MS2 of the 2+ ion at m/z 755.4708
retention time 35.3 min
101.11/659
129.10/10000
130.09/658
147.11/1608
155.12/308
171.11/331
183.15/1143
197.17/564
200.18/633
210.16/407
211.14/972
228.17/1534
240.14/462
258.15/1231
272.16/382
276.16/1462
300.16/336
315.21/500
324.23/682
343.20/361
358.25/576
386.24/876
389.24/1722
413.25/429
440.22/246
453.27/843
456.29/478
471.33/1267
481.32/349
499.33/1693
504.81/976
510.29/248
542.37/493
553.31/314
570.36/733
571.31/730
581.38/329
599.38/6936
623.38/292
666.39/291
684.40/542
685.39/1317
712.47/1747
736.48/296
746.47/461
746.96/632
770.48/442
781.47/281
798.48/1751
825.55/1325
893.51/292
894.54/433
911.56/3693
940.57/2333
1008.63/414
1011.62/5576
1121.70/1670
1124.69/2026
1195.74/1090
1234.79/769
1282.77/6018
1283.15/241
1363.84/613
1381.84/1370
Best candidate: KVSAIADILPILEK
Estimated probability: 0.99
Formula: C70H124N16O20
Calculated mass: 1508.9178 Da
Precursor error: +6.1 ppm
Share of listed intensity explained: 89%
Source protein: Chaperonin GroEL (groEL, A0A8S0XW11)
Precursor neutral mass: 1508.927 Da
Order taken from the database: none
Fragment annotation: a1 = 101.11, y1-H2O = 129.10, y1-NH3 = 130.09, y1 = 147.11, a2 = 200.18, b2-H2O = 210.16, b2-NH3 = 211.14, b2 = 228.17, y2-H2O = 258.15, SAI internal = 272.16, y2 = 276.16, b3 = 315.21, b7 2+ = 343.20, a4 = 358.25, b4 = 386.24, y3 = 389.24, IADI internal = 413.25, b9 2+ = 456.29, a5 = 471.33, b5-H2O = 481.32, b5 = 499.33, b10 2+ = 504.81, a6 = 542.37, b6 = 570.36, y5-H2O = 581.38, y5 = 599.38, b7 = 685.39, y6 = 712.47, precursor-H2O 2+ = 746.47, precursor-NH3 2+ = 746.96, a8 = 770.48, b8 = 798.48, y7 = 825.55, b9-NH3 = 894.54, b9 = 911.56, y8 = 940.57, y9 = 1011.62, b11 = 1121.70, y10 = 1124.69, y11 = 1195.74, b12 = 1234.79, y12 = 1282.77, b13 = 1363.84, y13 = 1381.84

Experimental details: Biological source: Acididesulfobacillus acetoxydans. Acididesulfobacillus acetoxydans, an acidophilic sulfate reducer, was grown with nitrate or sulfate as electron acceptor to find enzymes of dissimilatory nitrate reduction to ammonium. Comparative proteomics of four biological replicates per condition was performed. Sample details: strain: DSM 29876; material: cells; medium: anoxic basal medium with glycerol and yeast extract; time: mid-exponential phase; treatment: nitrate as electron acceptor (20 mM nitrate). Protein cleavage by trypsin. Fragmentation: HCD; instrument: Orbitrap Exploris 480.